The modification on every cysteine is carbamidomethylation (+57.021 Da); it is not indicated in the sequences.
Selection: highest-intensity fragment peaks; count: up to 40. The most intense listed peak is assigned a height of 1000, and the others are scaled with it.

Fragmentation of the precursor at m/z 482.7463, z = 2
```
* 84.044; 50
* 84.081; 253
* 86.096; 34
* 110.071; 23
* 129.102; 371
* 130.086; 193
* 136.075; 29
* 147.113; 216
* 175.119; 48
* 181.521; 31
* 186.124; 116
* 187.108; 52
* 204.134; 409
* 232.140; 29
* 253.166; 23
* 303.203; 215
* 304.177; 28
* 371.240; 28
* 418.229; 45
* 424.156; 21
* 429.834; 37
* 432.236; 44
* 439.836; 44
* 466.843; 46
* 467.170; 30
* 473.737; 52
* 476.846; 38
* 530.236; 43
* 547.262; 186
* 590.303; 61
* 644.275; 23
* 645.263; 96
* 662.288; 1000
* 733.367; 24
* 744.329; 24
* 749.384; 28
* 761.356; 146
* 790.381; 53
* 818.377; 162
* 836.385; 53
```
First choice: RFQDDVGK
How sure: 99%
Modifications: none | Calculated monoisotopic mass: 963.4774 Da | Error: +0.7 ppm | Intensity explained: 86% | Bond coverage: 6 of 7 | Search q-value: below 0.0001 | From protein: Translation initiation factor IF-3 (KIW84_040294, A0A9D5APJ7) | Observed mass: 963.478 Da
Peak labels:
y1: 147.113
y2: 204.134
y3: 303.203
y4: 418.229
b2: 304.177
b3: 432.236
b4: 547.262
b5: 662.288
b6: 761.356
b7: 818.377
y1-H2O: 129.102
y1-NH3: 130.086
y2-H2O: 186.124
y2-NH3: 187.108
b4-NH3: 530.236
b5-H2O: 644.275
b5-NH3: 645.263
b6-NH3: 744.329
a6: 733.367
a7: 790.381
p-H2O(2+): 473.737
immonium Q-NH3: 84.044
immonium K-NH3: 84.081

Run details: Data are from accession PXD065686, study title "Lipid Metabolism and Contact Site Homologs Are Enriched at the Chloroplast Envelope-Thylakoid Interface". Organism: Lathyrus oleraceus. The study asks how lipids move from the chloroplast envelope to the thylakoid membrane, testing for direct membrane contacts. Pea chloroplast membranes were split into inner envelope and thylakoid fractions and then separated on continuous sucrose gradients. Serial gradient fractions were profiled by proteomics to find proteins enriched in an intermediate-density membrane population. Recorded for this sample: material: chloroplast membrane fraction; extract: sucrose gradient membrane fraction, in-gel tryptic digest. The digestion used trypsin. Measurements were performed with Orbitrap Eclipse as the instrument.